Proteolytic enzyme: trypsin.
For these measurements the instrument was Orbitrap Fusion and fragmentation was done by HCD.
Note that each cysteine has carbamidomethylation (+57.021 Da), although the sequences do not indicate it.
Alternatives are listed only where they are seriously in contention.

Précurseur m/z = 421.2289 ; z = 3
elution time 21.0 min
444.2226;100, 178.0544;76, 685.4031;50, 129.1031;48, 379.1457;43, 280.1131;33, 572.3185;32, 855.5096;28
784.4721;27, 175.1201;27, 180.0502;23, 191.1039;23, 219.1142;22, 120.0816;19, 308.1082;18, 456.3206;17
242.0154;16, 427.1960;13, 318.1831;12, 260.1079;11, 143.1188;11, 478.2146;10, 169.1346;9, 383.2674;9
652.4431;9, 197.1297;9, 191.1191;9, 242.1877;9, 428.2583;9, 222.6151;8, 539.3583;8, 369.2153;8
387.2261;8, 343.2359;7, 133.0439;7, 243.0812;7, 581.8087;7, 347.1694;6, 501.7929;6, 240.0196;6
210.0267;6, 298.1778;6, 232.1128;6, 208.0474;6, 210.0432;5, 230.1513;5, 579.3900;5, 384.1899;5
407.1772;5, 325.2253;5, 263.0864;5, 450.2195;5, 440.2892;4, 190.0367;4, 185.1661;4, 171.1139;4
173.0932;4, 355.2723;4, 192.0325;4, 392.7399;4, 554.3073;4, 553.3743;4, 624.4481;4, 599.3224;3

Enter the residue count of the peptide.
A total of 11 residues.

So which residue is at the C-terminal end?
R (arginine).

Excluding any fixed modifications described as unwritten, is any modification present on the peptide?
No reportable modification.

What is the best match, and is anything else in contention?
VCFAVLKPGDR (confident, 99%)

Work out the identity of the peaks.
| m/z | ion |
|---|---|
| 175.1201 | y1 |
| 347.1694 | y3 |
| 444.2226 | y4 |
| 222.6151 | y4^2+ |
| 572.3185 | y5 |
| 685.4031 | y6 |
| 784.4721 | y7 |
| 392.7399 | y7^2+ |
| 855.5096 | y8 |
| 428.2583 | y8^2+ |
| 501.7929 | y9^2+ |
| 581.8087 | y10^2+ |
| 260.1079 | b2 |
| 407.1772 | b3 |
| 478.2146 | b4 |
| 427.1960 | y4-NH3 |
| 554.3073 | y5-H2O |
| 232.1128 | a2 |
| 450.2195 | a4 |
| 143.1188 | AV-CO internal |
| 171.1139 | AV internal |
| 191.1191 | FA-CO internal |
| 219.1142 | FA internal |
| 242.1877 | LK internal |
| 280.1131 | CF-CO internal |
| 308.1082 | CF internal |
| 318.1831 | FAV internal |
| 379.1457 | CFA internal |
| 120.0816 | imm. F |
| 133.0439 | imm. C(cam) |

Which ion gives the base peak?
The peak at m/z 444.2226 is y4: the last 4 residues (PGDR), charge 1+.

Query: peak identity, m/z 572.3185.
The ion y5 accounts for m/z 572.3185: the last 5 residues (KPGDR), charge 1+.

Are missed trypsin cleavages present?
Count: 0.

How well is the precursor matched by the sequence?
We calculate m/z 421.2289, so the error is 0.0 ppm.